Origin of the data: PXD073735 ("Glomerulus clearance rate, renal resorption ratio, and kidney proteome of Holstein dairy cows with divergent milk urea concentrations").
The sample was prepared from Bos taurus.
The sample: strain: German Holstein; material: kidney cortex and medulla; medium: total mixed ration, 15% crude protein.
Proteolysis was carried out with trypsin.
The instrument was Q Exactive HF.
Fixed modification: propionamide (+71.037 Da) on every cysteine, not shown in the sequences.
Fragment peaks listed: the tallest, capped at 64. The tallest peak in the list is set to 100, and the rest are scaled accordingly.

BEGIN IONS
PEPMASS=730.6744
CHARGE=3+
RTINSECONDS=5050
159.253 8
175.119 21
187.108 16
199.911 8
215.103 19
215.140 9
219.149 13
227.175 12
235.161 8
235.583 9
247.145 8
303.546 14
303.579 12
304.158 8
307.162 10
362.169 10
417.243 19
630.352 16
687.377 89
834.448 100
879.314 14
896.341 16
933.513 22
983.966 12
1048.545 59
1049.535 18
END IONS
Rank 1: VNSM(ox)DFGEFVDVFGNVIER
Certainty: very strong
PTMs: oxidation on M4 | Bond coverage: 9 of 18 | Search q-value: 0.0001 | Species: Bos taurus | Precursor neutral mass: 2189.001 Da | Residues whose order the peaks leave open: V1-E8, F9-V10, N15-V16
Peaks accounted for: y1 at 175.119 | internal VD-CO at 187.108 | internal VD at 215.103 | internal FV-CO at 219.149 | internal FV at 247.145 | y2 at 304.158 | internal FVD at 362.169 | y3 at 417.243 | y5 at 630.352 | y6 at 687.377 | y7 at 834.448 | b8-NH3 at 879.314 | b8 at 896.341 | y8 at 933.513 | y9 at 1048.545